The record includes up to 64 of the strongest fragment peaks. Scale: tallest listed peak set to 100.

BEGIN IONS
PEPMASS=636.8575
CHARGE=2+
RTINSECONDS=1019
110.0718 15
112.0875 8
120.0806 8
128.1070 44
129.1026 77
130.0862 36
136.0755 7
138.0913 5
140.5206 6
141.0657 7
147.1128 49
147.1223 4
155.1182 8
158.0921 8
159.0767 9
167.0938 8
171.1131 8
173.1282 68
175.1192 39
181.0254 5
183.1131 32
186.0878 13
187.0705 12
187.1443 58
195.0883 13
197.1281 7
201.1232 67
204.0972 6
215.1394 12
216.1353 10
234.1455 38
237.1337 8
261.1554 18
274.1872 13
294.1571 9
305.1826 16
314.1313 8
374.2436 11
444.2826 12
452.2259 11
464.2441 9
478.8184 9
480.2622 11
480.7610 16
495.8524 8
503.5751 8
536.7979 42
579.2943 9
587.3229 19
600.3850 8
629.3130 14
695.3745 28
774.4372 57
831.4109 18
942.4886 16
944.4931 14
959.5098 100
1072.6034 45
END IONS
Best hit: VTIGQC[+71.0371]RPLSK
Probability correct: 90%
Lower-ranked matches: nothing close
Molecular formula: C54H97N17O16S | Intensity explained: 65% | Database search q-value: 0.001 | Source protein: Small ribosomal subunit protein uS17y (RPS11B, O65569) | Precursor neutral mass: 1271.700 Da | Residues whose order the peaks leave open: G4-Q5, P8-L9
Assignments: 959.51 (y8) | 129.10 (y1-H2O) | 173.13 (a2) | 201.12 (b2) | 187.14 (int. TI-CO) | 774.44 (y6) | 147.11 (y1) | 1072.60 (y9) | 536.80 (y9 2+) | 234.15 (y2) | 130.09 (y1-NH3) | 183.11 (b2-H2O) | 587.32 (y10 2+) | 942.49 (y8-NH3) | 186.09 (int. GQ) | 444.28 (y4) | 215.14 (int. TI) | 480.26 (y8 2+) | 216.14 (y2-H2O) | 171.11 (int. IG) | 600.39 (y5) | 158.09 (int. GQ-CO) | 112.09 (immonium R-NH3) | 197.13 (int. TI-H2O)

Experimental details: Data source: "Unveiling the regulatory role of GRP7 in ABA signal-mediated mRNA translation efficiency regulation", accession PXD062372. The sample derives from Arabidopsis thaliana. Sample conditions: material: seedlings, 3 days old; strain: Col-0; genotype: pACTIN2::FLAG-eL18y transgenic; extract: anti-FLAG immunoprecipitate; method: in-gel digest, nanoLC-MS/MS Q Exactive. Protease for the digest: trypsin. Fragmentation: HCD.